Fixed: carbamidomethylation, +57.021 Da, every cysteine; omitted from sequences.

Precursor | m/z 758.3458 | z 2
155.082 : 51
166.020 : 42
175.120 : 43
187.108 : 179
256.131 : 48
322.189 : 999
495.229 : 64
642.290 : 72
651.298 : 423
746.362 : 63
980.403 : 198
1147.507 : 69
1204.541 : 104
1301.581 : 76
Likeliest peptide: DVPGTGNEH[Oxidation]VGDFR - moderate, 70%
Neutral mass: 1514.677 Da
Peak identities: 155.082 is internal PG, 175.120 is y1, 187.108 is a2, 256.131 is internal PGT, 322.189 is y2, 495.229 is y8++, 642.290 is y12-H2O++, 651.298 is y12++, 746.362 is y6, 1147.507 is y10, 1204.541 is y11, 1301.581 is y12

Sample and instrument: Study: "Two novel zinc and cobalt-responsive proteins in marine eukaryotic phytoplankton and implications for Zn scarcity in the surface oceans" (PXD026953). Recorded for this sample: organism: Thalassiosira pseudonana; strain: CCMP1335; material: whole cells; treatment: cobalt added (no zinc); time: log phase; medium: EDTA-buffered trace metal seawater medium. Enzyme: trypsin. The peptides were measured on Q Exactive.